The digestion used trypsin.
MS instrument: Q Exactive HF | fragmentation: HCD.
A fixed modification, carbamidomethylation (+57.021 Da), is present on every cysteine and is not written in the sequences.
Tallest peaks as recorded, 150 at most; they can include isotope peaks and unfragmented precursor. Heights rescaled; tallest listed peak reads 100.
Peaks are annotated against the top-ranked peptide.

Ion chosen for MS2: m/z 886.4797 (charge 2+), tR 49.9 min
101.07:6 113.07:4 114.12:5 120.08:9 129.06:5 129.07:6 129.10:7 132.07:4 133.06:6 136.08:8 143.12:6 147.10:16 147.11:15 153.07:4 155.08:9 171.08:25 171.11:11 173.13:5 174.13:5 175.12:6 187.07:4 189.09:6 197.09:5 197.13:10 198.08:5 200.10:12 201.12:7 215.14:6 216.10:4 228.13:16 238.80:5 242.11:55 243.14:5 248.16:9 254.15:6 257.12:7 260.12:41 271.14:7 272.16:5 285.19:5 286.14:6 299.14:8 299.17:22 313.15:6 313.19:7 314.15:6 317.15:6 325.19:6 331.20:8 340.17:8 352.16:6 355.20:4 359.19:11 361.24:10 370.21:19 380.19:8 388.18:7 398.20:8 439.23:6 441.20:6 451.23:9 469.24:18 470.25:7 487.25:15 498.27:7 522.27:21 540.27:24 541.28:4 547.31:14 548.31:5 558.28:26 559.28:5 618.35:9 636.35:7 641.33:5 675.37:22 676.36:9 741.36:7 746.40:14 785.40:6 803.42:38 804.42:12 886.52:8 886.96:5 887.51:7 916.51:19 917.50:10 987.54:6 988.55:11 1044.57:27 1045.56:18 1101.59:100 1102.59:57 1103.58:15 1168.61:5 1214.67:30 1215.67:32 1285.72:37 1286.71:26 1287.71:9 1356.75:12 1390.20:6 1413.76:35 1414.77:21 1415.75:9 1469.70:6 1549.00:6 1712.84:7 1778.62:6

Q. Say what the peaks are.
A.
147.11,y1+ +K
248.16,y2+ +T
361.24,y3+ +L
547.31,y5+ +GE
618.35,y6+ +A
675.37,y7+ +G
746.40,y8+ +A
803.42,y9+ +G
916.51,y10+ +L
987.54,y11+ +A
1044.57,y12+ +G
1101.59,y13+ +G
1214.67,y14+ +I
1285.72,y15+ +A
1356.75,y16+ +A
1413.76,y17+ +G
189.09,b2+ +ST
260.12,b3+ +A
359.19,b4+ +V
487.25,b6+ +GA
558.28,b7+ +A
785.40,b10+ +IGG
129.10,y1-H2O+
171.08,b2-H2O+
242.11,b3-H2O+
398.20,b5-H2O+
469.24,b6-H2O+
540.27,b7-H2O+
331.20,a4+
101.07,int. GA-CO
129.07,int. GA
143.12,int. AV-CO
171.11,int. AV
187.07,int. GE
197.13,int. LT-H2O
200.10,int. GAA
215.14,int. LT
228.13,int. AVG
254.15,int. TAV-H2O
257.12,int. GAGA
272.16,int. TAV
299.17,int. AVGA
313.19,int. GAAI
470.25,b6-H2O+ isotope
541.28,b7-H2O+ isotope
548.31,y5+ isotope
559.28,b7+ isotope
804.42,y9+ isotope
917.50,y10+ isotope
1102.59,y13+ isotope
1215.67,y14+ isotope
1414.77,y17+ isotope

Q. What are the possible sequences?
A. STAVGAAIGGALGAGAGELTK
Estimated probability: 99%
Could also be: none